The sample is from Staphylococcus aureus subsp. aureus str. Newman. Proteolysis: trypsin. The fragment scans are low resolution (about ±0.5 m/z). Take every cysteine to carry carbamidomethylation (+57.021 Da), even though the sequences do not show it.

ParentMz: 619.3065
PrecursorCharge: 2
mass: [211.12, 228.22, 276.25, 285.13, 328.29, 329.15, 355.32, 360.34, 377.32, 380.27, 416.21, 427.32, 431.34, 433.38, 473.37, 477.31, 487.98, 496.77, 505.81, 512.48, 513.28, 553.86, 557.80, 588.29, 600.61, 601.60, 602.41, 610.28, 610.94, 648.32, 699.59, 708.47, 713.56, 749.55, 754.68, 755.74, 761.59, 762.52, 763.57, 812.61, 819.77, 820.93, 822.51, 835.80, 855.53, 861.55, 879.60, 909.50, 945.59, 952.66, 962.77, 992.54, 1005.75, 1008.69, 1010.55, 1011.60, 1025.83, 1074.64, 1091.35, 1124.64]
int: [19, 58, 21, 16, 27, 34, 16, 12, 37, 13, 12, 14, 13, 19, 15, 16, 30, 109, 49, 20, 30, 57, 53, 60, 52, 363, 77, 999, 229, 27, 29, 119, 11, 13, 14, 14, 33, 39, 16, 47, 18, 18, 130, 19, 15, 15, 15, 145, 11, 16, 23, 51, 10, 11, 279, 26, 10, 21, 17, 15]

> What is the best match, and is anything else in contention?
LNTSNSPFTEK 0.99

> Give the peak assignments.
[(228.22, "b2"), (276.25, "y2"), (329.15, "b3"), (377.32, "y3"), (496.77, "y9-18^2"), (505.81, "y9^2"), (513.28, "b5-17"), (553.86, "y10-18^2"), (610.28, "precursor-18^2"), (708.47, "y6"), (822.51, "y7"), (909.50, "y8"), (992.54, "y9-18"), (1010.55, "y9"), (1011.60, "y9+i"), (1074.64, "b10-17")]

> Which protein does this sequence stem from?
assimilatory sulfite reductase (NADPH) (NWMN_2518, A0A0H3KFA9), residues 3 to 13.

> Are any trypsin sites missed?
Zero missed sites.

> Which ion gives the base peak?
m/z 610.28 is due to precursor-18^2, that is, the whole peptide after loss of water.

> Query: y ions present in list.
y2, y3, y6, y7, y8 and y9.